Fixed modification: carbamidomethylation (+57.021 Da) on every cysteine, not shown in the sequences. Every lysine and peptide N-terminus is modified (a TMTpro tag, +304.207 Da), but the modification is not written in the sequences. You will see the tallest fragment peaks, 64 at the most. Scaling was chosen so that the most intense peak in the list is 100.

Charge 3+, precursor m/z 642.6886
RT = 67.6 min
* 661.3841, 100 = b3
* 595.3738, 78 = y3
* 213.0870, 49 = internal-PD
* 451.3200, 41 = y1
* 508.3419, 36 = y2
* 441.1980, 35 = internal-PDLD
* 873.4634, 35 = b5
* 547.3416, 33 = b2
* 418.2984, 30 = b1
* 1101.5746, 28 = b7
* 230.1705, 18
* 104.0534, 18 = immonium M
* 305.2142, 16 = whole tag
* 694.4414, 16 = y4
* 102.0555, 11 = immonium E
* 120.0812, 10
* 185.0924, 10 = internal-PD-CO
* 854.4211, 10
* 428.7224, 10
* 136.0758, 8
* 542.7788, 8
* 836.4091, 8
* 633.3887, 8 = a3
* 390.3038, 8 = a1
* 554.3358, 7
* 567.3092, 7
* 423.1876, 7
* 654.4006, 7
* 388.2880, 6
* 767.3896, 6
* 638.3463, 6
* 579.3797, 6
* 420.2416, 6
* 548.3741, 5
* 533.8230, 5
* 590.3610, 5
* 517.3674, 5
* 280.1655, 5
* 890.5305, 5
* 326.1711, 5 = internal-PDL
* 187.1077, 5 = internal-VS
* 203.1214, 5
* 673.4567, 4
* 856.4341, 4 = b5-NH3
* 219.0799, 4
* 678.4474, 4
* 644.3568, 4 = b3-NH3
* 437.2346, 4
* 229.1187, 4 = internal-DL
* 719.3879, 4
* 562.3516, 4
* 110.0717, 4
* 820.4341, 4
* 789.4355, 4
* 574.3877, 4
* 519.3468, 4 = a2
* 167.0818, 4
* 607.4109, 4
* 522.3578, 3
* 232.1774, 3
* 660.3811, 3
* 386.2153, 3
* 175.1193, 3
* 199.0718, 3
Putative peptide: LENPDLDMVSGK, 99%
Modified residues: only the fixed ones
Monoisotopic mass: 1925.0425 Da
Explained intensity: 71%
Cleavages seen: 9 of 11
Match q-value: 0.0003
Observed mass: 1925.044 Da

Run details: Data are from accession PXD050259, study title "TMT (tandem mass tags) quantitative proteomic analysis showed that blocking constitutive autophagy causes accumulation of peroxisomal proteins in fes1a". The sample was obtained from Arabidopsis thaliana. Experimental condition: material: seedlings; medium: MS solid medium. Peptides were generated by digestion with trypsin. Peptides were fragmented with HCD and the spectra were recorded on Q Exactive HF.